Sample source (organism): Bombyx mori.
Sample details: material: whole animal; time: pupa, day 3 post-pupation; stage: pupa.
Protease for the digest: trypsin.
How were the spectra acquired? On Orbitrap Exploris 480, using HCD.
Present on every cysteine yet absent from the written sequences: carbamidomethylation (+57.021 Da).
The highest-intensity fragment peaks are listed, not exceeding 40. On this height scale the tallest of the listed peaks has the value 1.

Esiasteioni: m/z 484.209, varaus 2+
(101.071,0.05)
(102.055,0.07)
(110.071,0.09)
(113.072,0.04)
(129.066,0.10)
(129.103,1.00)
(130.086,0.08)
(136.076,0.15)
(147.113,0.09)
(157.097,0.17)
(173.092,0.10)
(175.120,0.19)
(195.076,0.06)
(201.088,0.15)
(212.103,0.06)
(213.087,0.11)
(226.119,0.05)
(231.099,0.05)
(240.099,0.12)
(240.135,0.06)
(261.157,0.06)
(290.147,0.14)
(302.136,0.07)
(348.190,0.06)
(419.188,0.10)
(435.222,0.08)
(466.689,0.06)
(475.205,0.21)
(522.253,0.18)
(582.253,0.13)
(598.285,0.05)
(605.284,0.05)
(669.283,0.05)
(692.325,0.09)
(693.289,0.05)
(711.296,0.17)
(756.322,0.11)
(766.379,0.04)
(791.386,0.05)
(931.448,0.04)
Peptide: QQEYEDR, probability 0.99
Modified residues: none; Elemental formula: C39H58N12O17; Order not fixed by the main ion series: none
Matched peaks: 101.071 [a1]; 102.055 [imm. E]; 136.076 [imm. Y]; 175.120 [y1]; 240.099 [b2-NH3]; 290.147 [y2]; 419.188 [y3]; 475.205 [precursor-H2O 2+]; 582.253 [y4]; 693.289 [y5-H2O]; 711.296 [y5]